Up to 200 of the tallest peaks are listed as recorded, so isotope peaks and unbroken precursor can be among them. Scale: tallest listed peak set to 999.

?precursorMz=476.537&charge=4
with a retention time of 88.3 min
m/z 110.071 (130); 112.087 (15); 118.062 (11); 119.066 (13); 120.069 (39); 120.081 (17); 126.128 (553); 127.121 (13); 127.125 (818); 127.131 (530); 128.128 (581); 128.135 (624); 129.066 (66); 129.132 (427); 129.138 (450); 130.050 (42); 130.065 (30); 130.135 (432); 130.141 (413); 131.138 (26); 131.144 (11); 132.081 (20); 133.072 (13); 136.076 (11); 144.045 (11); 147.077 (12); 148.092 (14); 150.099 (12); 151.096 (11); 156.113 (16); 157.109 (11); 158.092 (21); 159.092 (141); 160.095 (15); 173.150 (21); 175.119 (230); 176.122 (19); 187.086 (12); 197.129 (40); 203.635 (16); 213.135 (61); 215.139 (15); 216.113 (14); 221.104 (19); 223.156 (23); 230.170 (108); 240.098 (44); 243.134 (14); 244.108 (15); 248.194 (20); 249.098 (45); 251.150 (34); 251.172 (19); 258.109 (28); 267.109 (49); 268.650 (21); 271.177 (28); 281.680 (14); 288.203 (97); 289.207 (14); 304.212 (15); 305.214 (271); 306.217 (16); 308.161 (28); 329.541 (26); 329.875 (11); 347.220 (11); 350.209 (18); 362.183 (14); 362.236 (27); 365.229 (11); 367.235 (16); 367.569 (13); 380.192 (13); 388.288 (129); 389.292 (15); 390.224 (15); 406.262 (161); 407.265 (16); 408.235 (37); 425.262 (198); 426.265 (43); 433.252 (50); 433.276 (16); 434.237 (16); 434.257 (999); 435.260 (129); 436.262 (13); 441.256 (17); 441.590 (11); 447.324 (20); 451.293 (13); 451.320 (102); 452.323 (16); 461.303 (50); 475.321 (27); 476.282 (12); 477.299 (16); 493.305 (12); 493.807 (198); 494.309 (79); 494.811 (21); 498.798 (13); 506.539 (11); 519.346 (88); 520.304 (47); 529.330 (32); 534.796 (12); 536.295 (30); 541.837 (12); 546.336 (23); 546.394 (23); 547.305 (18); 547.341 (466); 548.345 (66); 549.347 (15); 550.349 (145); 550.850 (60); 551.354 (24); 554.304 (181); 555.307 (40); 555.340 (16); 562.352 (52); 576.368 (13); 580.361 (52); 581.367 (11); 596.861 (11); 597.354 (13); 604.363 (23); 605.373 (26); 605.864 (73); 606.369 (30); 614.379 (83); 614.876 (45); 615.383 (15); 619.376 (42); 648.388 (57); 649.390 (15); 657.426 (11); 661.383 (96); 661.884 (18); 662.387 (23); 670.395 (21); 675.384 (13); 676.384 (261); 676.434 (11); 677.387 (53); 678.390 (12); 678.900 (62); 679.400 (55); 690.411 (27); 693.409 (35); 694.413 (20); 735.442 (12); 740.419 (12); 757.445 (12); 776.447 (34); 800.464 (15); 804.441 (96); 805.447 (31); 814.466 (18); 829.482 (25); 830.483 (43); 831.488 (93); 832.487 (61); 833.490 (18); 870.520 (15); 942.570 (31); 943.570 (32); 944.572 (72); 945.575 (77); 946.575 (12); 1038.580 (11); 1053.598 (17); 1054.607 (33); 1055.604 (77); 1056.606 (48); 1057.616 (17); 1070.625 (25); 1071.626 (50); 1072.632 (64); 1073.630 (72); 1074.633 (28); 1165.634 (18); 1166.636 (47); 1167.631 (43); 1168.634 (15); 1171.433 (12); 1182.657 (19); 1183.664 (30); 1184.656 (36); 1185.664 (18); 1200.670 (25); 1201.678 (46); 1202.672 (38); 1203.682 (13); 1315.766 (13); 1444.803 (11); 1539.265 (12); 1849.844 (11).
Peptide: [TMTpro]-EIEQLK[TMTpro]EHLR, probability 99%
PTMs: a TMTpro tag on the N-terminus and a TMTpro tag on K6; Calculated mass: 1902.1184 Da; Bond coverage: 9 of 9; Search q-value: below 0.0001
Ions assigned:
110.071 → imm H
112.087 → imm R-NH3
126.128 → tag reporter
127.121 → tag reporter
127.125 → tag reporter
127.131 → tag reporter
128.128 → tag reporter
128.135 → tag reporter
129.132 → tag reporter
129.138 → tag reporter
130.135 → tag reporter
130.141 → tag reporter
131.138 → tag reporter
131.144 → tag reporter
157.109 → y1-H2O
158.092 → y1-NH3
175.119 → y1
176.122 → y1 13C
213.135 → y3^2
215.139 → internal-IE-CO
223.156 → internal-HL-CO
240.098 → internal-EQ-H2O
243.134 → internal-IE
249.098 → internal-EH-H2O
251.150 → internal-HL
258.109 → internal-EQ
267.109 → internal-EH
268.650 → y4-H2O^2
271.177 → y2-NH3
288.203 → y2
289.207 → y2 13C
305.214 → intact tag
306.217 → intact tag 13C
329.541 → y5^3
329.875 → y5^3 13C
362.183 → internal-EHL-H2O
367.235 → y6^3
367.569 → y6^3 13C
380.192 → internal-EHL
406.262 → a1
407.265 → a1 13C
408.235 → y3-NH3
425.262 → y3
426.265 → y3 13C
434.257 → b1
435.260 → b1 13C
436.262 → b1 13C2
493.807 → y5^2
494.309 → y5^2 13C
494.811 → y5^2 13C2
519.346 → a2
529.330 → b2-H2O
536.295 → y4-H2O
541.837 → y6-NH3^2
546.394 → internal-LK[TMTpro]
547.341 → b2
548.345 → b2 13C
549.347 → b2 13C2
550.349 → y6^2
550.850 → y6^2 13C
551.354 → y6^2 13C2
554.304 → y4
555.307 → y4 13C
562.352 → internal-K[TMTpro]E
605.373 → y7-H2O^2
605.864 → y7-NH3^2
606.369 → y7-NH3^2 13C
614.379 → y7^2
614.876 → y7^2 13C
615.383 → y7^2 13C2
648.388 → a3
649.390 → a3 13C
676.384 → b3
677.387 → b3 13C
678.390 → b3 13C2
678.900 → y8^2
679.400 → y8^2 13C
735.442 → y9^2
776.447 → a4
804.441 → b4
805.447 → b4 13C

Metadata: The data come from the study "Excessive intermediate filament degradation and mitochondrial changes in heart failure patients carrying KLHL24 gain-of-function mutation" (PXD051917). The analysed material came from Homo sapiens. Proteins were proteolysed with trypsin. How were the spectra acquired? On Orbitrap Exploris 480, using HCD.